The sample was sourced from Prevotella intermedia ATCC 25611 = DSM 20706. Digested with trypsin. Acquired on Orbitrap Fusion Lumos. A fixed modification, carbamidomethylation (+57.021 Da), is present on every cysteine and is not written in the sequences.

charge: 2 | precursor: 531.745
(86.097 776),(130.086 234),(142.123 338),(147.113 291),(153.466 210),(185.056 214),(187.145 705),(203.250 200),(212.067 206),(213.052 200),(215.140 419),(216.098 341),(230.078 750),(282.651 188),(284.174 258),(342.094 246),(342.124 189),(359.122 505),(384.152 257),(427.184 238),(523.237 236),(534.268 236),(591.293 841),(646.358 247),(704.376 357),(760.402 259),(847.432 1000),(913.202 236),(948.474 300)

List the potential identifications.
DNEIGYSHK
Est. probability: 99%
Other possibilities: nothing close

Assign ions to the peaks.
y1 147.113
y2 284.174
y4 534.268
y5 591.293
y6 704.376
b2 230.078
b3 359.122
y1-NH3 130.086
b2-H2O 212.067
b2-NH3 213.052
b3-NH3 342.094
parent-NH3++ 523.237
immonium L/I 86.097

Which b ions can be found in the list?
b2 and b3.

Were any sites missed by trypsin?
Zero.

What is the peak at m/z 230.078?
The signal at m/z 230.078 corresponds to b2, namely the first 2 residues (DN), charge 1+.

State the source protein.
Glyceraldehyde-3-phosphate dehydrogenase (gap, A0A0S3UIF6), residues 318 to 326; it is shared, with other genes numbering 1.